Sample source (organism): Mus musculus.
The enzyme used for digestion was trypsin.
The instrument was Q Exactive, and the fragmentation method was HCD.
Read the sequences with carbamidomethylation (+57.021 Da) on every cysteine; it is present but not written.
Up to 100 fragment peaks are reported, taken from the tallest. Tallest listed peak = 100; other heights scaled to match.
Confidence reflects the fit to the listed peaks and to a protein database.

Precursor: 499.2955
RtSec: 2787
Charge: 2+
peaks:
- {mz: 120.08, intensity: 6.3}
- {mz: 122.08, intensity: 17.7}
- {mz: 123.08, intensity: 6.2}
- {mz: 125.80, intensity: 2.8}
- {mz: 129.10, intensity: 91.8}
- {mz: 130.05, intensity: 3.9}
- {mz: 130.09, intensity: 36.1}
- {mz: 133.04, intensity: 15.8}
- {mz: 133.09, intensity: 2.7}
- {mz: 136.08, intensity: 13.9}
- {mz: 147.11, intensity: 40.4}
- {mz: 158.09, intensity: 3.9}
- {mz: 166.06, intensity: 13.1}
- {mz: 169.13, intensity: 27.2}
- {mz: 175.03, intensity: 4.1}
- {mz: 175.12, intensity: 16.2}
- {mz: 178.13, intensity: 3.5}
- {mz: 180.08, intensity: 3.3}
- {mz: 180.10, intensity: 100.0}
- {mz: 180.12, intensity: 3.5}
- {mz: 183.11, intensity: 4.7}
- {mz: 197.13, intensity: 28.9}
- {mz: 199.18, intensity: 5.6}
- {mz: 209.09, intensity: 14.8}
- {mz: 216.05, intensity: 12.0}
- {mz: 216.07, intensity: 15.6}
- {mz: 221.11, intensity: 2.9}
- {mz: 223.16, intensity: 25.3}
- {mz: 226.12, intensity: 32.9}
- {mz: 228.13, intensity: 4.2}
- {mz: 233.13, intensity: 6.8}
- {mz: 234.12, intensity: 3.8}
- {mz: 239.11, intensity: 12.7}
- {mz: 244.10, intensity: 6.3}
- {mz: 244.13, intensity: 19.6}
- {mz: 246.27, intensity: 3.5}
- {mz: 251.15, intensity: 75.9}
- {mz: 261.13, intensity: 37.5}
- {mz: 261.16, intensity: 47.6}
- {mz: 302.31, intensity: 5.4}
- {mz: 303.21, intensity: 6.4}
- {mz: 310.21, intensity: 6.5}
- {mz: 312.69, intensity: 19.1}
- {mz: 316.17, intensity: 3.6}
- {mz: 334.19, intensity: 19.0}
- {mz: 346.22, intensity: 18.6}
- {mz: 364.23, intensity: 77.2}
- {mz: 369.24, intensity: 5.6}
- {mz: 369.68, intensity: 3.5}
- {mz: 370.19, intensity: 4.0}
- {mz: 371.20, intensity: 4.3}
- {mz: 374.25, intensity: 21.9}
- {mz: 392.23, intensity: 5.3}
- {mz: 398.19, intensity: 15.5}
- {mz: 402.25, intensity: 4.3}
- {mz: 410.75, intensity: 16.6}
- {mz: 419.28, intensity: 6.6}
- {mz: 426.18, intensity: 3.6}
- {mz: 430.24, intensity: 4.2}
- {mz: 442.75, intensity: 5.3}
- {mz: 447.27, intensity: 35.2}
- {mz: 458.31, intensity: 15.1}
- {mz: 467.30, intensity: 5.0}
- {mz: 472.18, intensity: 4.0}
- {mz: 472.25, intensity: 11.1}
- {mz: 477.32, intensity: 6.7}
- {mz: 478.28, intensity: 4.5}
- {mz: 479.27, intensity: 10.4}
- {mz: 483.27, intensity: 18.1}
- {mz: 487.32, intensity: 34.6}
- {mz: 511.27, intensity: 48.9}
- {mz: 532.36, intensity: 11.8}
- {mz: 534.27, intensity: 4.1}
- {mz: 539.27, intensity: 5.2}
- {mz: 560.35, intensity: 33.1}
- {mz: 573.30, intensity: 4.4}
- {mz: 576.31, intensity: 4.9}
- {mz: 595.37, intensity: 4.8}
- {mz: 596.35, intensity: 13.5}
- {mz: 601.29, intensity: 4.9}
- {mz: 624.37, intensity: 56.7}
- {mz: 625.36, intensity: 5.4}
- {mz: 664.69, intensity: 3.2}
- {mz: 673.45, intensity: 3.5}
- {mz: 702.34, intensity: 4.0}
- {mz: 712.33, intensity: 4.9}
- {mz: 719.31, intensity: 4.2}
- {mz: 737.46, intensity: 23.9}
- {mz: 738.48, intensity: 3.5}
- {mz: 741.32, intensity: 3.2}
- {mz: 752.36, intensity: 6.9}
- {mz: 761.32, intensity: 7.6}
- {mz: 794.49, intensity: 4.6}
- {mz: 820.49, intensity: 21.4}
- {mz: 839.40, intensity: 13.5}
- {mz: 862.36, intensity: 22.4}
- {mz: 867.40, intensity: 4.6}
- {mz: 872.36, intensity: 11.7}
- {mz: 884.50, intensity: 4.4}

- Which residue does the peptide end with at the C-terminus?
  K, lysine.

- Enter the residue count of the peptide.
  Residue count: 8.

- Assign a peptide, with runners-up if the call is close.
  IM(ox)IHLINK (confidence 0.99)

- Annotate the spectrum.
  129.10 y1-H2O; 364.23 int. IHL; 511.27 b4; 261.16 y2; 147.11 y1; 261.13 b2; 130.09 y1-NH3; 447.27 b4-CH4SO; 487.32 y4; 560.35 b5-CH4SO; 197.13 b2-CH4SO; 737.46 y6; 244.13 y2-NH3; 312.69 y5++; 483.27 a4; 410.75 y7-CH4SO++; 398.19 int. M(ox)IH; 233.13 a2; 477.32 int. IHLI; 310.21 b3-CH4SO; 369.24 y6++; 442.75 y7++; 467.30 precursor-CH4SO++; 478.28 int. HLIN; 884.50 y7